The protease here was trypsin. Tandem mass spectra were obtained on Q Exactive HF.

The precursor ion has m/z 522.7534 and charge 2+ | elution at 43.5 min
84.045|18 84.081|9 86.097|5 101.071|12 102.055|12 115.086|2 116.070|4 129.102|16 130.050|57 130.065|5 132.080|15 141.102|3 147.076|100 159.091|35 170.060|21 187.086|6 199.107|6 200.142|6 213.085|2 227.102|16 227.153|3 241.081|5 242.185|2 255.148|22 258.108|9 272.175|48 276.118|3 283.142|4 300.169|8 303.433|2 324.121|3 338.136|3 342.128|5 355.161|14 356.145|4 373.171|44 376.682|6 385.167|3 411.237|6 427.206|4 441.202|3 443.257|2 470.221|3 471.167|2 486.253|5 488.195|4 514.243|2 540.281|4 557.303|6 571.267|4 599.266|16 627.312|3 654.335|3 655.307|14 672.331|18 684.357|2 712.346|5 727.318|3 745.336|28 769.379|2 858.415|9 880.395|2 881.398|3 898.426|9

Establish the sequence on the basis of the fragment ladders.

The neutral mass of the precursor (m/z 522.7534, 2+) is 1043.492 Da.

y series from the C-terminal end, starting value H2O + H+ (19.018):
y1 147.076: +128.058 = Q
y2 276.118: +129.042 = E
y3 373.171: +97.053 = P
y4 488.195: +115.024 = D
y6 745.336: +257.141 = a gap (could be E + K, or R + T, in either order)
y7 858.415: +113.079 = L/I
Last y -> MH+ (whole peptide): 186.08 = W

For the b series, read from the N-terminus and start from a proton (1.007):
b2 300.169: +299.162 = a gap (could be L/I + W, in either order)
b4 557.303: +257.134 = a gap (could be A + W, or E + K, or R + T, in either order)
b5 672.331: +115.028 = D
b6 769.379: +97.048 = P
b7 898.426: +129.047 = E
From the last b ion up to MH+ less water: 128.06 = Q

These steps get as far as WL{257.134}DPEQ, leaving the gaps open. Any L could be I.

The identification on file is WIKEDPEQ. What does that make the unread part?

KE accounts for the 257.134 gap (calc. 257.138).
The whole peptide comes to 1043.492 Da, against 1043.492 measured.

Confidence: very strong
Peaks accounted for:
- Imm-E-H2O, 84.045
- Imm-K-NH3, 84.081
- Imm-L/I, 86.097
- Imm-Q, 101.071
- Imm-E, 102.055
- y1-NH3+, 130.050
- y1+, 147.076
- Imm-W, 159.091
- int(PE-CO), 199.107
- int(DP), 213.085
- int(PE), 227.102
- int(IK), 242.185
- y2-H2O+, 258.108
- a2+, 272.175
- y2+, 276.118
- b2+, 300.169
- int(EDP), 342.128
- y3-H2O+, 355.161
- y3-NH3+, 356.145
- y3+, 373.171
- b6-NH3++, 376.682
- b3-NH3+, 411.237
- b7-NH3++, 441.202
- int(KEDP), 470.221
- y4-NH3+, 471.167
- int(IKED), 486.253
- y4+, 488.195
- precursor-NH3++, 514.243
- b4-NH3+, 540.281
- b4+, 557.303
- b5-NH3+, 655.307
- b5+, 672.331
- y6-H2O+, 727.318
- y6+, 745.336
- b6+, 769.379
- y7+, 858.415
- b7-NH3+, 881.398
- b7+, 898.426